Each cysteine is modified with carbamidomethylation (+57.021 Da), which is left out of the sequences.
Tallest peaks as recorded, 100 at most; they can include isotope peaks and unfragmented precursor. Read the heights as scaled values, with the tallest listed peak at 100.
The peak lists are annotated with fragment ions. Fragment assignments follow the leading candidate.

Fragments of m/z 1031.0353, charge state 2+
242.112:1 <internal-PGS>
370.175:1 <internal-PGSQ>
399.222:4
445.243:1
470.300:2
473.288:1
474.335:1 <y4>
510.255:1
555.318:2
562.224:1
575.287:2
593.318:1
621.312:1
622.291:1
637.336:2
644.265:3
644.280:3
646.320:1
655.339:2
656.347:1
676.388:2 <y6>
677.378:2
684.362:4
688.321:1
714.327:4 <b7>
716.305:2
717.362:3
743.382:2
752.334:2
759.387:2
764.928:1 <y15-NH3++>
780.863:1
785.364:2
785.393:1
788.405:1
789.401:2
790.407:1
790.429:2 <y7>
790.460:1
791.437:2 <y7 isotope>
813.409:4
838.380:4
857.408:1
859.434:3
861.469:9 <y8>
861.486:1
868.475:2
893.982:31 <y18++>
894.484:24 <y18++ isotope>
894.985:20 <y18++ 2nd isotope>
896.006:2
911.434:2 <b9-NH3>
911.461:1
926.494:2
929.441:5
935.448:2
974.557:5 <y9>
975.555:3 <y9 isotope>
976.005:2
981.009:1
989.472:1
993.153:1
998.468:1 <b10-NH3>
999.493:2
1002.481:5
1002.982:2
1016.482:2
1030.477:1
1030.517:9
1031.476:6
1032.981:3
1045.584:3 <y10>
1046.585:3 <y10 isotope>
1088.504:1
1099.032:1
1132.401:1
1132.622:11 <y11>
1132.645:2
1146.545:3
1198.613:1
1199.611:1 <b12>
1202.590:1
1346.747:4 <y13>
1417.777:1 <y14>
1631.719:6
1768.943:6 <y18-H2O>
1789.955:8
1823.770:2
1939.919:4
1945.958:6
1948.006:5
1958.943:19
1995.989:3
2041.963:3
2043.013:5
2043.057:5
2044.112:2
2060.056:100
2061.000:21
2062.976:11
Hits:
* ICPGSQATLSAIANSDTIIK with an M+1 precursor 0.35
Neutral mass: 2060.056 Da (M+1 peak)

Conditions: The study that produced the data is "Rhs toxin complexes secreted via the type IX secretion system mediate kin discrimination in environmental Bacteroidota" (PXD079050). The sample originates from Chryseobacterium nematophagum. Sample conditions: material: culture supernatant (secreted proteins); genotype: wild type; time: overnight culture; extract: TCA precipitation. Protease used: trypsin. The measurements were made on timsTOF HT.